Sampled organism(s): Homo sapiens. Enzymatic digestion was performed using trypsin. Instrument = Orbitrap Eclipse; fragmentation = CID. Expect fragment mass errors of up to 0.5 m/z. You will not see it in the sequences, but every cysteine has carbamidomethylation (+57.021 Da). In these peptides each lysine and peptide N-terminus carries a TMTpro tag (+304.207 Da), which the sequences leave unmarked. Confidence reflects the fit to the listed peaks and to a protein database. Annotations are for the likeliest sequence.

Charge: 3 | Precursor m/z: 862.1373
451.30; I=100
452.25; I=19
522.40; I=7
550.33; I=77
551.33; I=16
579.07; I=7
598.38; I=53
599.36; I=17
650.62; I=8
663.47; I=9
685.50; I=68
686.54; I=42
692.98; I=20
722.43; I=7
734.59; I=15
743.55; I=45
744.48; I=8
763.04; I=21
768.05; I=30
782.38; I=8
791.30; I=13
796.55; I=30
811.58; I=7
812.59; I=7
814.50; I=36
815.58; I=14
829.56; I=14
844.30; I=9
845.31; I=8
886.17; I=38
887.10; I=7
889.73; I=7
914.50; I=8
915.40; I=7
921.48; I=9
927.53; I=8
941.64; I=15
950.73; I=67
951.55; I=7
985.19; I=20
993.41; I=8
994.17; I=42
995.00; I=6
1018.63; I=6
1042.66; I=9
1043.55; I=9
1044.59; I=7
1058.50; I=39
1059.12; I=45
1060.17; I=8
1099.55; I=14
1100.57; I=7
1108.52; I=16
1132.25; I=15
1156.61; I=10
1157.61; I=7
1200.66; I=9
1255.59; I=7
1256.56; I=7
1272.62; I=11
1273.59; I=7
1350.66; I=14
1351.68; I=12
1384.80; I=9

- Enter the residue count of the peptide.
  Number of residues: 19.

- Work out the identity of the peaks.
  y1+ (451.30), y2+ (598.38), y3+ (685.50), y4+ (814.50), y5+ (927.53), y6+ (1042.66), y7+ (1099.55), y8+ (1200.66), b3+ (550.33), b7+ (914.50), b9+ (1156.61), b9++ (579.07), b11+ (1384.80), b11++ (692.98), b12++ (743.55), b14++ (829.56), b15++ (886.17), b16++ (950.73), b17++ (994.17), y4-H2O+ (796.55), b12-H2O++ (734.59), b17-H2O++ (985.19), b18-H2O++ (1058.50), b13-H2O++ or y11-NH3++ (763.04), y1+ M+1 (452.25), b3+ M+1 (551.33), y2+ M+1 (599.36), y4+ M+1 (815.58), y7+ M+1 (1100.57), b9+ M+1 (1157.61)

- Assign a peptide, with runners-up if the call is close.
  SSAPGPLELDLTGDLESFK, 99%